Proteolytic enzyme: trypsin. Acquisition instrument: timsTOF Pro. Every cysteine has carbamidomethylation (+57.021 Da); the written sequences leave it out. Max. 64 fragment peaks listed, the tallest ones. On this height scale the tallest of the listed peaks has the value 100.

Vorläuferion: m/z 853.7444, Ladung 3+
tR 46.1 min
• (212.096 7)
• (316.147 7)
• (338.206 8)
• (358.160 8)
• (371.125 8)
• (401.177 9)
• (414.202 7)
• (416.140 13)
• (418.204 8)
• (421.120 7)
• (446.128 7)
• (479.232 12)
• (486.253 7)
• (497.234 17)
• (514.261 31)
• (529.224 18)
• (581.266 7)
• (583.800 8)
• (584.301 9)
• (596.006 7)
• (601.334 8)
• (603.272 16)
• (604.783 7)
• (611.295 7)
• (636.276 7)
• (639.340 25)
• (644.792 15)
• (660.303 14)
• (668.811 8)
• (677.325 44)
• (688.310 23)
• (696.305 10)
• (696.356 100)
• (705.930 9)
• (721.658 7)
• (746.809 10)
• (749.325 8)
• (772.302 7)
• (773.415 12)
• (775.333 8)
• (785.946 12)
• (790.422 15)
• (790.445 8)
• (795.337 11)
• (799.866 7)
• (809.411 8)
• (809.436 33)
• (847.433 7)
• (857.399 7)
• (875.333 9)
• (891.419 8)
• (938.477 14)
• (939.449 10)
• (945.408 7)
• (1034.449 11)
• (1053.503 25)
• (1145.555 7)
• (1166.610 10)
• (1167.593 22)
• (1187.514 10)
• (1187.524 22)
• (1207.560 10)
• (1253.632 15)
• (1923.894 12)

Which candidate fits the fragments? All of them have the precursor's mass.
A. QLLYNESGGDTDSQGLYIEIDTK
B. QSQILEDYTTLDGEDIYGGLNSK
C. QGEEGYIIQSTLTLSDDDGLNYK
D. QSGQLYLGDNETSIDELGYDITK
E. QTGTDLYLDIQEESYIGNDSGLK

QSGQLYLGDNETSIDELGYDITK (D).

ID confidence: 0.99
Fragment assignments: 639.340 y5, 696.356 y6, 809.436 y7, 938.477 y8, 1053.503 y9, 1166.610 y10, 583.800 y10(2+), 1253.632 y11, 401.177 b4, 514.261 b5, 677.325 b6, 790.422 b7, 847.433 b8, 1207.560 y22-17(2+), 497.234 b5-17, 660.303 b6-17, 1187.524 b11-18, 358.160 int IDE, 416.140 int GDNE, 584.301 y10(2+)+i